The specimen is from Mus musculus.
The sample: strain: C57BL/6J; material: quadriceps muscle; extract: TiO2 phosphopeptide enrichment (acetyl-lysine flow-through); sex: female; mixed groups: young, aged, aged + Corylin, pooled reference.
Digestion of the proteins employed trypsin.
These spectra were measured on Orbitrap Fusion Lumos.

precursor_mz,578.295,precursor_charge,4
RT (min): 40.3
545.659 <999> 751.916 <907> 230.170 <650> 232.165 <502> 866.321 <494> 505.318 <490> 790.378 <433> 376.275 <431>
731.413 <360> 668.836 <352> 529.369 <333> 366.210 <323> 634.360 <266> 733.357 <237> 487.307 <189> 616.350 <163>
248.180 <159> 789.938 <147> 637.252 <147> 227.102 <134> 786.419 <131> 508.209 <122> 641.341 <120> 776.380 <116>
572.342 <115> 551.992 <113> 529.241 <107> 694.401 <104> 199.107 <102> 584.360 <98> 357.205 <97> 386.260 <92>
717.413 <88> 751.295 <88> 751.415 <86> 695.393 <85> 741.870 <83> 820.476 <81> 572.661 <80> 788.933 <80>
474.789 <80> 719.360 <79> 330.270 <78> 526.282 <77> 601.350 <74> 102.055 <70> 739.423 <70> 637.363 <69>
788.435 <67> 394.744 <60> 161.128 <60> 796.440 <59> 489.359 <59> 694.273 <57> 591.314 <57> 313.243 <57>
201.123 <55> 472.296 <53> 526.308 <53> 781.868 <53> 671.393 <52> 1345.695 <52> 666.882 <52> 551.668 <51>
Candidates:
#1 [TMT6plex]-C[Methylthio]Q[Deamidated]EGGDIK[TMT6plex]ENPEEK[TMT6plex] (99%)
Monoisotopic mass: 2309.1488 Da
Bond coverage: 11 of 13
Organism: Mus musculus
Measured neutral mass: 2309.151 Da
Order not fixed by the main ion series: C1-Q2, I7-K8
Peak labels:
545.659 <999>[unassigned] 751.916 <907>[unassigned] 230.170 <650>[tag ion] 232.165 <502>[unassigned] 866.321 <494>[b6] 505.318 <490>[y2] 790.378 <433>[b10(2+)] 376.275 <431>[y1]
731.413 <360>[y4] 668.836 <352>[b8(2+)] 529.369 <333>[unassigned] 366.210 <323>[y4(2+)] 634.360 <266>[y3] 733.357 <237>[b9(2+)] 487.307 <189>[y2-H2O] 616.350 <163>[y3-H2O]
248.180 <159>[unassigned] 789.938 <147>[unassigned] 637.252 <147>[b3] 227.102 <134>[unassigned] 786.419 <131>[unassigned] 508.209 <122>[b2] 641.341 <120>[unassigned] 776.380 <116>[unassigned]
572.342 <115>[unassigned] 551.992 <113>[unassigned] 529.241 <107>[unassigned] 694.401 <104>[unassigned] 199.107 <102>[unassigned] 584.360 <98>[unassigned] 357.205 <97>[y4-H2O(2+)] 386.260 <92>[unassigned]
717.413 <88>[unassigned] 751.295 <88>[b5] 751.415 <86>[unassigned] 695.393 <85>[unassigned] 741.870 <83>[unassigned] 820.476 <81>[unassigned] 572.661 <80>[unassigned] 788.933 <80>[unassigned]
474.789 <80>[unassigned] 719.360 <79>[unassigned] 330.270 <78>[unassigned] 526.282 <77>[unassigned] 601.350 <74>[int K[TMT6plex]EN] 102.055 <70>[immonium E] 739.423 <70>[unassigned] 637.363 <69>[unassigned]
788.435 <67>[unassigned] 394.744 <60>[unassigned] 161.128 <60>[unassigned] 796.440 <59>[unassigned] 489.359 <59>[unassigned] 694.273 <57>[b4] 591.314 <57>[unassigned] 313.243 <57>[unassigned]
201.123 <55>[unassigned] 472.296 <53>[unassigned] 526.308 <53>[unassigned] 781.868 <53>[b10-NH3(2+)] 671.393 <52>[unassigned] 1345.695 <52>[unassigned] 666.882 <52>[unassigned] 551.668 <51>[unassigned]